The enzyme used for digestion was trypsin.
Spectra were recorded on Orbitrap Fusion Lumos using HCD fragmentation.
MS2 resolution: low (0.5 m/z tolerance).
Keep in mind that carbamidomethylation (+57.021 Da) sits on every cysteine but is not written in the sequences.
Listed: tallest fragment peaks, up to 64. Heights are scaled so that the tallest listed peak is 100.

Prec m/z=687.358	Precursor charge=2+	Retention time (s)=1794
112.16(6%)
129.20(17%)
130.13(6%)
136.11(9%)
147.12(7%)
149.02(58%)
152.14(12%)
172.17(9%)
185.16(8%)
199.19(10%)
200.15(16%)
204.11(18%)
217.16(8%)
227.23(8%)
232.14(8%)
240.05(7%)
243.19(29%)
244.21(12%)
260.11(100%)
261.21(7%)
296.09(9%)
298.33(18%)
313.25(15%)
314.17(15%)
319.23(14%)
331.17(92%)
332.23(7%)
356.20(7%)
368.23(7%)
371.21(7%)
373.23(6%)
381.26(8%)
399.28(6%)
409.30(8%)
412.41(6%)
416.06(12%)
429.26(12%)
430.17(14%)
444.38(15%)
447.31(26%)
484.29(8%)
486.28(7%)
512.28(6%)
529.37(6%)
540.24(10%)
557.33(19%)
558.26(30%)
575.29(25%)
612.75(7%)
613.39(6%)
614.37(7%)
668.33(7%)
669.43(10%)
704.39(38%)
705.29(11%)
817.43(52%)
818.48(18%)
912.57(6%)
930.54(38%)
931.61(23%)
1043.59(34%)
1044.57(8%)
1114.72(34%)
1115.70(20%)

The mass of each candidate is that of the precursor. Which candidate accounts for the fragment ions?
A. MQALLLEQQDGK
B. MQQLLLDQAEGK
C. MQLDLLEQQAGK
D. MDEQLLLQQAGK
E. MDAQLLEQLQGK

A - MQALLLEQQDGK.

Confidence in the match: near certain
Labelled peaks: 129.20 (y1-H2O) | 147.12 (y1) | 204.11 (y2) | 232.14 (a2) | 243.19 (b2-NH3) | 260.11 (b2) | 313.25 (b3-H2O) | 319.23 (y3) | 331.17 (b3) | 409.30 (y7²⁺) | 429.26 (y4-H2O) | 430.17 (y4-NH3) | 444.38 (b4) | 447.31 (y4) | 529.37 (a5) | 540.24 (b5-NH3) | 557.33 (b5) | 558.26 (y5-NH3) | 575.29 (y5) | 704.39 (y6) | 705.29 (y6 M+1) | 817.43 (y7) | 818.48 (y7 M+1) | 912.57 (y8-H2O) | 930.54 (y8) | 931.61 (y8 M+1) | 1043.59 (y9) | 1044.57 (y9 M+1) | 1114.72 (y10) | 1115.70 (y10 M+1)